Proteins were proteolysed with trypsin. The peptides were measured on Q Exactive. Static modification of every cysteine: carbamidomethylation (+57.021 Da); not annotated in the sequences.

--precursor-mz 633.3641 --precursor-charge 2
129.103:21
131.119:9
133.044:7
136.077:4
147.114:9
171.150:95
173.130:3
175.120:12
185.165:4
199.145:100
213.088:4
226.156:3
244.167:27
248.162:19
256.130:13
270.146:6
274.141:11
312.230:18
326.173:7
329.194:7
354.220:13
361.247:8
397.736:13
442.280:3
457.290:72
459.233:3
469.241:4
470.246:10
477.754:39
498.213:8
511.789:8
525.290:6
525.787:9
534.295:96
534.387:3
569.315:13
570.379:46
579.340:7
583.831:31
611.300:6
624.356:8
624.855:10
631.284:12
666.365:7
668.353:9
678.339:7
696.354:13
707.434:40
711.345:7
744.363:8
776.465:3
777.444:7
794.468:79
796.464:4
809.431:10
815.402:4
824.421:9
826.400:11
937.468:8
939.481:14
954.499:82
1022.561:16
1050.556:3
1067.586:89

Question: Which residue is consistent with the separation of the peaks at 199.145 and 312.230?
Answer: Subtraction gives 113.085, which matches the residue mass of leucine or isoleucine (L/I) (113.084).

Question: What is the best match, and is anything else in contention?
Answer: VVLCSHLGRPK (99%)

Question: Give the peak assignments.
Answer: 147.114 [y1], 244.167 [y2], 457.290 [y4], 570.379 [y5], 707.434 [y6], 354.220 [y6²⁺], 794.468 [y7], 397.736 [y7²⁺], 954.499 [y8], 477.754 [y8²⁺], 1067.586 [y9], 534.295 [y9²⁺], 583.831 [y10²⁺], 199.145 [b2], 312.230 [b3], 696.354 [b6], 809.431 [b7], 1022.561 [b9], 511.789 [b9²⁺], 129.103 [y1-H2O], 226.156 [y2-H2O], 776.465 [y7-H2O], 777.444 [y7-NH3], 937.468 [y8-NH3], 469.241 [y8-NH3²⁺], 1050.556 [y9-NH3], 525.290 [y9-H2O²⁺], 525.787 [y9-NH3²⁺], 678.339 [b6-H2O], 171.150 [a2], 624.356 [precursor-H2O²⁺], 624.855 [precursor-NH3²⁺], 498.213 [internal LCSH], 133.044 [immonium C(cam)]

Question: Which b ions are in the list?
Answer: b2, b3, b6, b7 and b9.

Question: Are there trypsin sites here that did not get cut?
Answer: None were missed.

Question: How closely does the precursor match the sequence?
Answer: Taking 633.3610 as the calculated m/z, the error equals +4.9 ppm.